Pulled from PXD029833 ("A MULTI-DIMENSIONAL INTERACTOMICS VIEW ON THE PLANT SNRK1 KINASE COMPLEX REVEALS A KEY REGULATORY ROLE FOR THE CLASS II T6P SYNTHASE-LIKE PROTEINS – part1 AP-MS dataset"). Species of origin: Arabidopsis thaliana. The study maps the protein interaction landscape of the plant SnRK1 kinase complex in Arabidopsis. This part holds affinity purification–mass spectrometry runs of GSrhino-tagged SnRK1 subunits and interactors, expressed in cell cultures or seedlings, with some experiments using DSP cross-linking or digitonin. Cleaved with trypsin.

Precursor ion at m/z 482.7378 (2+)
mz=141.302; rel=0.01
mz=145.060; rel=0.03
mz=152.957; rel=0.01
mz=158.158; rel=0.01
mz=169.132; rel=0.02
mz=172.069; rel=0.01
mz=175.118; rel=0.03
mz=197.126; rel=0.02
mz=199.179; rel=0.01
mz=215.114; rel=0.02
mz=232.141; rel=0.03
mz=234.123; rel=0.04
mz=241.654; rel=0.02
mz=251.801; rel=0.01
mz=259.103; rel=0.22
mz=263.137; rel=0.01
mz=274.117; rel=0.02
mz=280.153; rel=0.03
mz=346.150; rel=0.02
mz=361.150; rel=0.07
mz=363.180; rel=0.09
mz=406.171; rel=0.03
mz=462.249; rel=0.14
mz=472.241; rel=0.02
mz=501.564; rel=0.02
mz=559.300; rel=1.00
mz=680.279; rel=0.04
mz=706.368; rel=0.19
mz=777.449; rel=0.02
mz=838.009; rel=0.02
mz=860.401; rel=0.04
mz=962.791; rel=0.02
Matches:
- SGNFPVMGR | 99%
Monoisotopic mass: 963.4596 Da | Error: +1.5 ppm | Matched intensity: 84% | From protein: Probable alpha,alpha-trehalose-phosphate synthase [UDP-forming] 7 (TPS7, Q9LMI0) | Termini: one end was not made by the enzyme
Peak annotations: 145.06 = b2 | 169.13 = int(PV-CO) | 172.07 = int(GN) | 175.12 = y1 | 197.13 = int(PV) | 215.11 = y2-NH3 | 232.14 = y2 | 259.10 = b3 | 280.15 = y5++ | 346.15 = y3-NH3 | 363.18 = y3 | 406.17 = b4 | 462.25 = y4 | 559.30 = y5 | 706.37 = y6 | 860.40 = y8-NH3